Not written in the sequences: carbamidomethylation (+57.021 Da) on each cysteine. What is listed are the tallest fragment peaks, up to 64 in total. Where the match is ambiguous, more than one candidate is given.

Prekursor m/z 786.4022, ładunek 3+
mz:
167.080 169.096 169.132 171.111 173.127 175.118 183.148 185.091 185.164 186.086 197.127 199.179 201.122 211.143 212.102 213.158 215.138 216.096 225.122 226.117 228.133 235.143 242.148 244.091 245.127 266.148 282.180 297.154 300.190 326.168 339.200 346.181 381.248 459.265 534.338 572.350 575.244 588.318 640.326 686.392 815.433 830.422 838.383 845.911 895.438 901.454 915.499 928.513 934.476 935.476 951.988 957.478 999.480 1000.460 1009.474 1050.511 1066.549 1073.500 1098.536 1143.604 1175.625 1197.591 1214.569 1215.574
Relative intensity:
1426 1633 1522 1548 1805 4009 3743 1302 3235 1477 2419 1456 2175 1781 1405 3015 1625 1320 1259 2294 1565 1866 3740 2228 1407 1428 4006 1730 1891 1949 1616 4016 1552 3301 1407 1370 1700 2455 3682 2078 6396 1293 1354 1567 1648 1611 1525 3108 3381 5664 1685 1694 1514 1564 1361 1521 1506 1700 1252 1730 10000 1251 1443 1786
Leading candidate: GKDEPIPSFNESQIENLIGNR
Est. probability: 0.90
PTMs: none
Molecular formula: C101H161N29O36
Calculated mass: 2356.1659 Da
Intensity explained: 25%
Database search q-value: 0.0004
Source protein: Cell division cycle and apoptosis regulator protein 1 (CCAR1, A0A671YMD9)
Precursor neutral mass: 2356.185 Da
Order not fixed by the main ion series: G1-I6, P7-E11, S12-Q13, G19-N20
Peak annotations: 815.433 -> y7 | 346.181 -> y3 | 175.118 -> y1 | 640.326 -> b6 | 459.265 -> y4 | 928.513 -> y8 | 686.392 -> y6 | 1215.574 -> b11 M+1 | 1143.604 -> y10 | 575.244 -> internal PSFNE | 169.096 -> b2-NH3 | 1214.569 -> b11 | 572.350 -> y5

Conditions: Origin (species): Sparus aurata. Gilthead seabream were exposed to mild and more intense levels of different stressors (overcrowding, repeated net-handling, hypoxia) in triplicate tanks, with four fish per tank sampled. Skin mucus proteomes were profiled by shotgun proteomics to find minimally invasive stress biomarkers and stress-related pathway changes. Conditions of this sample: material: skin mucus; treatment: hypoxia. Proteolytic enzyme: trypsin. Spectra from Q Exactive.